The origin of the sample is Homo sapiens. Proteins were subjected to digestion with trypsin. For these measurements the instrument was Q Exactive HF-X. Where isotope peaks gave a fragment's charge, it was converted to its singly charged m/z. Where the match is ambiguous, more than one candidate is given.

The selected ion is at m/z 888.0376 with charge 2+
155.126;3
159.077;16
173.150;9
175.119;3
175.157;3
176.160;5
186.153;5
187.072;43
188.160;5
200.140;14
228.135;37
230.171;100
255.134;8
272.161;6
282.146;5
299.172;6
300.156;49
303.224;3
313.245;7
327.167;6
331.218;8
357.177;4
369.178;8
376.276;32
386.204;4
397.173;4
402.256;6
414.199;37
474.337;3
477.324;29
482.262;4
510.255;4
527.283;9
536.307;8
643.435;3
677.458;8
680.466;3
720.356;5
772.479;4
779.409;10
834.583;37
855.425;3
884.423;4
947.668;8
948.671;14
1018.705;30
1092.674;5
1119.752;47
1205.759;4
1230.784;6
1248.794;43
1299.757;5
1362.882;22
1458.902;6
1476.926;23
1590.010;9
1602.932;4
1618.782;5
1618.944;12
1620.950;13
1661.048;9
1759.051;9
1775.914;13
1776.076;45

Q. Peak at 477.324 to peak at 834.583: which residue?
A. For a gap of 357.259, the match is lysine (K) with a TMT 6/10/11-plex tag, with residue mass 357.258.

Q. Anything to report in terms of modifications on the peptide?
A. Yes, this peptide has a TMT 6/10/11-plex tag on K10 and a TMT 6/10/11-plex tag on K12.

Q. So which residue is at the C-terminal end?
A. Lysine, symbol K.

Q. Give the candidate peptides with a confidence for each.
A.
1. DALNIETAIK(+229.16)TK(+229.16) - firm, 99%

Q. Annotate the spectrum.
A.
159.08 → a2
187.07 → b2
200.14 → int(LN-28)
228.14 → int(LN)
230.17 → whole tag
272.16 → a3
282.15 → b3-18
299.17 → int(ALN)
300.16 → b3
357.18 → int(NIE)
376.28 → y1
386.20 → a4
397.17 → b4-17
414.20 → b4
477.32 → y2
510.26 → b5-17
527.28 → b5
643.44 → int(TAIK(+229.16))
834.58 → y3
947.67 → y4
1018.71 → y5
1119.75 → y6
1230.78 → y7-18
1248.79 → y7
1458.90 → y9-17

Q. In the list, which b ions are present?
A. b2, b3, b4 and b5.

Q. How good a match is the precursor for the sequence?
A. The computed m/z is 888.0376; the error is therefore 0.0 ppm.

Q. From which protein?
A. Annexin A2 (ANXA2, P07355), residues 38 to 49 (other genes whose proteins hold it: 1).

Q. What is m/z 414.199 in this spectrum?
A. m/z 414.199, ion b4, the first 4 residues (DALN), charge 1+.